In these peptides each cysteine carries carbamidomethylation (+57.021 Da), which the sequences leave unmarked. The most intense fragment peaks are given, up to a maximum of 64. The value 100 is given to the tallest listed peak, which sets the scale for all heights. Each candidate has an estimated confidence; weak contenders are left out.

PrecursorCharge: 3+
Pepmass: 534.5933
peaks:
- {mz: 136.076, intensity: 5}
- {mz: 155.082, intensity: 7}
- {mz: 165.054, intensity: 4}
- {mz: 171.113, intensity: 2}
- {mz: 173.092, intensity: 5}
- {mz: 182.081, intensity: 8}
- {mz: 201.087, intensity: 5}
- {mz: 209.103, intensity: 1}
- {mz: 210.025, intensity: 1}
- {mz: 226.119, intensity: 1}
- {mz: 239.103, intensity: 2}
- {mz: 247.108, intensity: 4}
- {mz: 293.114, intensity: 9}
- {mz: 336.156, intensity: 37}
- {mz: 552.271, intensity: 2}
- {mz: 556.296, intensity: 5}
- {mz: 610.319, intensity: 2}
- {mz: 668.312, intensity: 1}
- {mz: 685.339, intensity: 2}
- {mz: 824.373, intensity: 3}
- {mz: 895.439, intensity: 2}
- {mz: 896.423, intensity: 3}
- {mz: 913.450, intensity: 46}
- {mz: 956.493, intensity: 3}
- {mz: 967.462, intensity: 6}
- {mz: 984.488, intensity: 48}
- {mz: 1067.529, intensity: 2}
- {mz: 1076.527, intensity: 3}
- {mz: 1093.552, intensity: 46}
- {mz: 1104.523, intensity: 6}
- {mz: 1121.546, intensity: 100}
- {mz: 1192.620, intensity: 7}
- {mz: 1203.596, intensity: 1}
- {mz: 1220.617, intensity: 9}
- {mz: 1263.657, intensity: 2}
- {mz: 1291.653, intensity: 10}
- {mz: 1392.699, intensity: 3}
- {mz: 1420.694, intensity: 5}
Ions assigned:
  182.081 y1 +Y
  556.296 b4
  685.339 b5 +E
  913.450 b7 +LD
  984.488 b8 +A
  1121.546 b9 +H
  1220.617 b10 +V
  1291.653 b11 +A
  1420.694 b12 +E
  293.114 y2-H2O
  668.312 b5-NH3
  895.439 b7-H2O
  896.423 b7-NH3
  967.462 b8-NH3
  1104.523 b9-NH3
  552.271 b9-H2O(2+)
  1203.596 b10-NH3
  956.493 a8
  1093.552 a9
  1192.620 a10
  1263.657 a11
  1392.699 a12
  171.113 VA internal
  173.092 AE-CO internal
  201.087 AE internal
  209.103 AH internal
  136.076 Imm-Y
Top candidate: RQRDELDAHVAEY
Conf.: 99%
Also possible: -
Mass error: -0.8 ppm; Matched intensity: 84%; Backbone bonds with an ion: 8 of 12; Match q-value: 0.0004; From protein: 2-oxoisovalerate dehydrogenase subunit alpha, mitochondrial (bckd-1A, O45924); Stretches of unproven order: R1-D4, L6-D7

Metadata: The biological source of the sample is Caenorhabditis elegans. Sample conditions: strain: syp-4::ha(ie29); gfp::cosa-1(meIs8); genotype: HA-tagged SYP-4, GFP-tagged COSA-1; material: meiotic nuclei from germline; time: young adult (48 hours after L1); medium: peptone-enriched nematode growth medium with E. coli OP50; treatment: bait: anti-HA antibody (SYP-4::HA); extract: anti-HA immunoprecipitation, in-gel digestion. For digestion, chymotrypsin was used.